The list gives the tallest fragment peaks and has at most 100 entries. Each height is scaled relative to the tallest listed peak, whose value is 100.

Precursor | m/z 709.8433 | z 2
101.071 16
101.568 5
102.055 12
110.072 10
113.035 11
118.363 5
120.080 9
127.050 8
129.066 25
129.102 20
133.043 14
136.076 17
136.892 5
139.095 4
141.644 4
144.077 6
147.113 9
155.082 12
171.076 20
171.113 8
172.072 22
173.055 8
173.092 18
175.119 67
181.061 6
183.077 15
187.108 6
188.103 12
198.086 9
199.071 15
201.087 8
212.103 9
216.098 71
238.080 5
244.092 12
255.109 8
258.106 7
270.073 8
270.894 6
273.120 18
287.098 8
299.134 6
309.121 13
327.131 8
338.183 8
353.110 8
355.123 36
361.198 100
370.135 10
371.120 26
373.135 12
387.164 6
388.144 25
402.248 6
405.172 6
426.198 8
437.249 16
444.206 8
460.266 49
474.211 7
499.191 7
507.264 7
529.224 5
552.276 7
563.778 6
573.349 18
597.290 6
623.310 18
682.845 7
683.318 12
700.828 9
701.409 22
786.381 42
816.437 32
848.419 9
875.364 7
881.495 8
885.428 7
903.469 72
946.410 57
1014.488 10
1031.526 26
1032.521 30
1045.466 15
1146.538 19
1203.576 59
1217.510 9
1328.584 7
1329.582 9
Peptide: TNGDQSDQLVWR (0.99)
Theoretical neutral mass: 1417.6586 Da
Matched intensity: 52%
Precursor neutral mass: 1417.672 Da
Order taken from the database: T1-N2
Annotation: 175.12: y1 +R, 361.20: y2 +W, 460.27: y3 +V, 573.35: y4 +L, 701.41: y5 +Q, 816.44: y6 +D, 903.47: y7 +S, 1031.53: y8 +Q, 1203.58: y10 +GD, 216.10: b2 +TN, 273.12: b3 +G, 388.14: b4 +D, 507.26: y8-H2O(2+), 198.09: b2-H2O, 199.07: b2-NH3, 255.11: b3-H2O, 370.14: b4-H2O, 371.12: b4-NH3, 188.10: a2, 700.83: parent-H2O(2+), 144.08: internal NG-CO, 172.07: internal NG, 173.06: internal GD, 244.09: internal DQ, 287.10: internal NGD, 444.21: internal SDQL, 101.07: Q immonium, 1032.52: y8+i
Probably mixed in: EAGDVC(+57.02)YADVYR [z=2] - 201.09: b2, 258.11: b3, 338.18: y2, 373.14: b4, 437.25: y3, 552.28: y4, 623.31: y5, 786.38: y6, 946.41: y7

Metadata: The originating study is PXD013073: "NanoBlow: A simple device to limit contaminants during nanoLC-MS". Derived from Mus musculus. The study tests a simple gas-curtain device (NanoBlow) that keeps contaminant ions out of the mass spectrometer inlet during nanoLC-MS. A mouse brain tryptic digest was injected repeatedly at two peptide loads to follow contaminant build-up and peptide identifications over many injections. Whole mouse brain lysed in SDC, reduced/alkylated, trypsin digested, HLB-SPE cleanup; Easy-nLC 1000 with 7 cm C18-AQ column, 12 or 120 min gradients, Q Exactive positive mode, top-15 DDA HCD. Enzymatic digestion was performed using trypsin. Mass spectrometer Q Exactive, fragmentation HCD.